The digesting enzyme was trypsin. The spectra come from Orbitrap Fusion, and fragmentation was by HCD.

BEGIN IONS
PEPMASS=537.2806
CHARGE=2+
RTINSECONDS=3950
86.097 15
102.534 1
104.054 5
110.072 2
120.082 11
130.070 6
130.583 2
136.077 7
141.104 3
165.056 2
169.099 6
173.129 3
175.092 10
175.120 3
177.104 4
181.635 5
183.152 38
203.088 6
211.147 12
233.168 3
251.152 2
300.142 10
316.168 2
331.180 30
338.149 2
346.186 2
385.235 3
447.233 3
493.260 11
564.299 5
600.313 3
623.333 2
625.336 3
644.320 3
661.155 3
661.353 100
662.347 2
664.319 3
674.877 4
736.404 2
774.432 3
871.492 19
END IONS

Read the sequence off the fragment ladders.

The neutral mass of the precursor (m/z 537.2806, 2+) is 1072.547 Da.

y series, reading in from the C-terminus, initial value water plus a proton (19.018):
y1 175.120: +156.102 = R
y ion 346.186: +171.066 = a mass that would fit G + N
y ion 493.260: +147.074 = F
y ion 564.299: +71.039 = A
y ion 661.353: +97.054 = P
y ion 774.432: +113.079 = L/I
y ion 871.492: +97.060 = P
From the end of the y ladder to the whole peptide (MH+): 202.06 = a mass that would fit A + M, or C + V, or D + S

b series, reading in from the N-terminus, initial value a proton (1.007):
b2 203.088: +202.081 = a mass that would fit A + M, or C + V, or T + T
b3 300.142: +97.054 = P

Partial sequence: {202.081}PLPAF{171.066}R. Leu and Ile weigh the same, so both are written L.

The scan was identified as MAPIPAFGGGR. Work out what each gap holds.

202.081 Da is MA, whose residues add up to 202.078.
171.066 Da is GGG, whose residues add up to 171.064.
Whole peptide: calculated 1072.549 Da, measured 1072.547.

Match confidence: 99%
Fragment ions: 175.120 = y1; 346.186 = y4; 493.260 = y5; 564.299 = y6; 661.353 = y7; 331.180 = y7^2; 774.432 = y8; 871.492 = y9; 203.088 = b2; 300.142 = b3; 644.320 = y7-NH3; 175.092 = a2; 141.104 = internal AP-CO; 169.099 = internal AP; 183.152 = internal PI-CO; 211.147 = internal PI; 316.168 = internal PAF; 86.097 = Imm-L/I; 104.054 = Imm-M; 120.082 = Imm-F